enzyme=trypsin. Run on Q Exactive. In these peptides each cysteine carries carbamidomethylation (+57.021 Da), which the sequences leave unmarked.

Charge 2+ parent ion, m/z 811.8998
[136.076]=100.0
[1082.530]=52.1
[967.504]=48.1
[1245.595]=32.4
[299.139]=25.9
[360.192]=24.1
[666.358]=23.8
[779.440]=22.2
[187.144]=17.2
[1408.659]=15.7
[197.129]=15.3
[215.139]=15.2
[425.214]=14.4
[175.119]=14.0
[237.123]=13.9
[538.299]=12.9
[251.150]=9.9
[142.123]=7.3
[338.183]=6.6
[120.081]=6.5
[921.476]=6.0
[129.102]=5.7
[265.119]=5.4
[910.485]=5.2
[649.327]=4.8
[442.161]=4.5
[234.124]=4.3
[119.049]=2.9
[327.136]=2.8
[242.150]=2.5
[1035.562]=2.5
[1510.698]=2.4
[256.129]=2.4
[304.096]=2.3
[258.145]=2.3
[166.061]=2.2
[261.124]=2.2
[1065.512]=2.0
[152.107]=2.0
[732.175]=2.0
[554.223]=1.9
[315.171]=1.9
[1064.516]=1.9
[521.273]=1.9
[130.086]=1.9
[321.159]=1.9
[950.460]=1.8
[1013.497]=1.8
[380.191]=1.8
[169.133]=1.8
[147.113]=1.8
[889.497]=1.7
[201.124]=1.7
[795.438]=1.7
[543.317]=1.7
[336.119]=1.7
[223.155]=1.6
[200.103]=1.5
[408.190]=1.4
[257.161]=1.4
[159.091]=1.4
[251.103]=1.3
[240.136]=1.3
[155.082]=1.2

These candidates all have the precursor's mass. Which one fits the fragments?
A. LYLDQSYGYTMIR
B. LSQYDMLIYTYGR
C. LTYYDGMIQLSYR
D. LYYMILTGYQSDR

C, namely LTYYDGMIQLSYR. Looking at matched b and y ions, we get 1 for A, 2 for B, 12 for C and 1 for D.

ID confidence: very high, 99%
Fragment ions: Y immonium (136.076), y1 (175.119), a2 (187.144), b2-H2O (197.129), int. LS (201.124), b2 (215.139), int. TY-CO (237.123), int. IQ (242.150), int. SY (251.103), int. TY (265.119), int. YY-CO (299.139), int. DGM (304.096), y2-NH3 (321.159), int. YY (327.136), int. YDG (336.119), y2 (338.183), b3-H2O (360.192), y3-NH3 (408.190), y3 (425.214), int. YYD (442.161), y4-NH3 (521.273), y4 (538.299), y5-NH3 (649.327), y5 (666.358), y6 (779.440), y7 (910.485), y8 (967.504), y9-H2O (1064.516), y9-NH3 (1065.512), y9 (1082.530), y10 (1245.595), y11 (1408.659)